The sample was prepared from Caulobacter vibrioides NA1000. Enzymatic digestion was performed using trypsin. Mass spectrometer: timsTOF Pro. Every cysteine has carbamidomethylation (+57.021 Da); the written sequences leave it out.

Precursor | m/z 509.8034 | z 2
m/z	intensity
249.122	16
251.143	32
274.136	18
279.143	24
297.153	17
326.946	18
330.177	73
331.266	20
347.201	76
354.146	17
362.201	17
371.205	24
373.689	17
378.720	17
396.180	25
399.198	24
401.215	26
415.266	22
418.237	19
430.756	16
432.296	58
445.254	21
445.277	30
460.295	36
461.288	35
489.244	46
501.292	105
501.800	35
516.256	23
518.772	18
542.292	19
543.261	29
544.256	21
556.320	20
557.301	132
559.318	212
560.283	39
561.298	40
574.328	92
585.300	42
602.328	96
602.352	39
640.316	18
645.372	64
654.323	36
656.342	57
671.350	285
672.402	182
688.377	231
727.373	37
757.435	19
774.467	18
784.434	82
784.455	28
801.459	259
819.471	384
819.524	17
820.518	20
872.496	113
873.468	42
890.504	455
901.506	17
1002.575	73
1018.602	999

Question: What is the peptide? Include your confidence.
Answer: KAFLNNIAK, 0.99

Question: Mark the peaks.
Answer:
1018.602  parent
890.504  y8
819.471  y7
671.350  b6-NH3
801.459  b7
688.377  b6
559.318  y5
672.402  y6
557.301  b5-NH3
872.496  b8
501.292  parent-NH3^2
574.328  b5
784.434  b7-NH3
330.177  b3-NH3
432.296  a4
489.244  int FLNN
460.295  b4
445.277  y4
556.320  b5-H2O
542.292  y5-NH3

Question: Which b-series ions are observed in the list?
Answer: b4, b5, b6, b7 and b8.

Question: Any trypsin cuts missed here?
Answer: The chain stayed uncut after K1, which makes 1.

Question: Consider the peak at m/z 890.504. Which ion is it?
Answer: At m/z 890.504 the ion is y8, which denotes the last 8 residues (AFLNNIAK), charge 1+.

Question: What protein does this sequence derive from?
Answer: Host cell attachment protein (CCNA_02604, A0A0H3CAZ2), residues 63 to 71.